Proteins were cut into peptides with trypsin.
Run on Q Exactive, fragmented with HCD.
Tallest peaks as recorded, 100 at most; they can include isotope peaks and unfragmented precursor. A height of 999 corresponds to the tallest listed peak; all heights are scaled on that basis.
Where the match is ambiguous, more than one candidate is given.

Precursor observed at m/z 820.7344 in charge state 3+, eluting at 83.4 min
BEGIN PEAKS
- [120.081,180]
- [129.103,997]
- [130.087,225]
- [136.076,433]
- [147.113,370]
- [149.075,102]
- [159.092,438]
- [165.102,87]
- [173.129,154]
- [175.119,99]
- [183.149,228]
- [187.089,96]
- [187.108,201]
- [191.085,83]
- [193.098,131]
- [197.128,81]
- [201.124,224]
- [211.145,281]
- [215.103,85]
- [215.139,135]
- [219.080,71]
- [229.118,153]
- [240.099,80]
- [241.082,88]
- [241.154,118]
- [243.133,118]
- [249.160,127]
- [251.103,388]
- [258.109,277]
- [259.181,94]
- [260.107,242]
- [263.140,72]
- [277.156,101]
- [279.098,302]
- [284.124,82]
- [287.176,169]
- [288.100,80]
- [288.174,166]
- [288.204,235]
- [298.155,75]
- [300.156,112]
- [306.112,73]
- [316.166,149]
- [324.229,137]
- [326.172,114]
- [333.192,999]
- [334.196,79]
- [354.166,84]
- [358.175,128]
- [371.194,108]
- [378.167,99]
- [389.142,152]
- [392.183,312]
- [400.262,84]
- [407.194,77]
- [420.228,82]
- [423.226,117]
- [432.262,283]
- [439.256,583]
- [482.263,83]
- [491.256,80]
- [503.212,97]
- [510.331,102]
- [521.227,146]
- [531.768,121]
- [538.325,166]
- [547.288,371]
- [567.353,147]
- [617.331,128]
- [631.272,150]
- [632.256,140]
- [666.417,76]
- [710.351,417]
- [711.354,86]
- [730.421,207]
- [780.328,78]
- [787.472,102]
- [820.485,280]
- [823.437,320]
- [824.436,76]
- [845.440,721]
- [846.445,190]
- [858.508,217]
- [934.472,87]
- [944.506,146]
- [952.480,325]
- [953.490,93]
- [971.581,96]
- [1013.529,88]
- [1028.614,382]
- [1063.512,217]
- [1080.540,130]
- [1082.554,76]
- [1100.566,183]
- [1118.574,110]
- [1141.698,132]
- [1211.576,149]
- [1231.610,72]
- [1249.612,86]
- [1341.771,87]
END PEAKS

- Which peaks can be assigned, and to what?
  y1-H2O = 129.10, y1-NH3 = 130.09, Y immonium = 136.08, y1 = 147.11, W immonium = 159.09, internal-PL-CO = 183.15, internal-VS = 187.11, internal-SM-CO = 191.09, internal-LD-CO = 201.12, internal-PL = 211.15, internal-DV = 215.10, internal-EL-CO = 215.14, internal-SM = 219.08, internal-LD = 229.12, internal-QE-H2O = 240.10, internal-EL = 243.13, internal-LY-CO = 249.16, a2 = 251.10, internal-QE = 258.11, internal-MQ = 260.11, internal-LY = 277.16, b2 = 279.10, internal-SSM-H2O = 288.10, internal-SSM = 306.11, y2-NH3 = 316.17, internal-PLL = 324.23, y2 = 333.19, y2 isotope = 334.20, internal-QEL = 371.19, internal-YDV = 378.17, internal-LYD = 392.18, b3 = 407.19, b7^2+ = 423.23, y3 = 432.26, internal-PLLD = 439.26, internal-ELYD = 521.23, y8-H2O^2+ = 531.77, internal-PLLDV = 538.33, y4 = 547.29, b5 = 617.33, y5 = 710.35, y5 isotope = 711.35, b6 = 730.42, y6 = 823.44, y6 isotope = 824.44, b7 = 845.44, b7 isotope = 846.45, y7-H2O = 934.47, b8 = 944.51, y7 = 952.48, y7 isotope = 953.49, b9-H2O = 1013.53, y8-NH3 = 1063.51, y8 = 1080.54, y18-H2O^2+ = 1082.55, b10-H2O = 1100.57, b10 = 1118.57, y9 = 1211.58, b11-H2O = 1231.61, b11 = 1249.61

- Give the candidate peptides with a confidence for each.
  DYKPLLDVSSMMQELYDVWK (almost certain)

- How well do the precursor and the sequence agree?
  The computed m/z is 820.7324; the error is therefore +2.5 ppm.

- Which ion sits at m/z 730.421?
  m/z: 730.421 | Ion: b6 | Description: the first 6 residues (DYKPLL), charge 1+